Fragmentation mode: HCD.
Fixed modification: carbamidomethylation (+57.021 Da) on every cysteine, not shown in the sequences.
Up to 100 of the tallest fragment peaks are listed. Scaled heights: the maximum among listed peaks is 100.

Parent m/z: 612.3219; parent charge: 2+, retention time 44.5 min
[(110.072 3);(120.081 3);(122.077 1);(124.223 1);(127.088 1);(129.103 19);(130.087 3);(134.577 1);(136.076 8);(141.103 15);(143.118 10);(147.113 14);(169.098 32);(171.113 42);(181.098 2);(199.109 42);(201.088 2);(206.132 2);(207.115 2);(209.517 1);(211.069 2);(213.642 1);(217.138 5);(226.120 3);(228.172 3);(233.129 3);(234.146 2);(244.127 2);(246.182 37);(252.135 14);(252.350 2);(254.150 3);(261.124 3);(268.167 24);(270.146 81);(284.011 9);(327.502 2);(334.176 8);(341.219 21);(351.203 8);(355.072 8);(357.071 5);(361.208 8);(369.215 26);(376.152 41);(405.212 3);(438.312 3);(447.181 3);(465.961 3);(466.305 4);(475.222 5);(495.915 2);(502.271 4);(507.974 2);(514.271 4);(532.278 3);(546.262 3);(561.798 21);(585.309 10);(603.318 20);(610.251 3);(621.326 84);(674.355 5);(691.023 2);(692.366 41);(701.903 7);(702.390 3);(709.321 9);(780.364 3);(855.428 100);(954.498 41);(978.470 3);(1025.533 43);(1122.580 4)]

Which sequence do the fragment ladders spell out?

A neutral mass of 1222.629 Da follows from the precursor at m/z 612.3219 with charge 2+.

Stepping through the y ions from the C-terminus, beginning from water plus a proton (19.018):
y1 147.113: +128.095 = K
y2 246.182: +99.069 = V
y3 361.208: +115.026 = D
y5 621.326: +260.118 = perhaps L/I + M(+15.99), or P + Y (order unknown)
y6 692.366: +71.040 = A
y7 855.428: +163.062 = Y
y8 954.498: +99.070 = V
y9 1025.533: +71.035 = A
y10 1122.580: +97.047 = P
Difference between MH+ and the last y ion: 101.06 = T

b series (read from the N-terminus; start 1.007, a proton):
b2 199.109: +198.102 = perhaps P + T (order unknown)
b3 270.146: +71.037 = A
b4 369.215: +99.069 = V
b5 532.278: +163.063 = Y
b6 603.318: +71.040 = A
b? 978.470: +375.152 = a stretch that the mass alone does not identify
Gap from the last b ion to MH+ - H2O: 227.16 = perhaps A + R, or K + V (order unknown)

What the steps support is TPAVYA<gap 260.118>DVK; they leave the rest open.

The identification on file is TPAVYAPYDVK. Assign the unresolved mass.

Gap 260.118 -> PY (260.116)
Calculated mass 1222.623 Da; observed 1222.629 Da.

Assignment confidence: near certain, 99%
Labelled peaks:
y7: 855.428
y5: 621.326
b3: 270.146
y9: 1025.533
a2: 171.113
b2: 199.109
y6: 692.366
y8: 954.498
int PYD: 376.152
y2: 246.182
int PA: 169.098
b4: 369.215
int PAV: 268.167
a4: 341.219
y10^2: 561.798
b6: 603.318
y1-18: 129.103
int PA-28: 141.103
b3-18: 252.135
y1: 147.113
b6-18: 585.309
int AVY: 334.176
Y immonium: 136.076
b4-18: 351.203
y3: 361.208
int PYDV: 475.222
y6-18: 674.355
int PAVYA: 502.271
y10: 1122.580
b5-18: 514.271
y1-17: 130.087
b5: 532.278
b9: 978.470
int AVYA: 405.212
int PY: 261.124
y2-18: 228.172
int PY-28: 233.129
b2-18: 181.098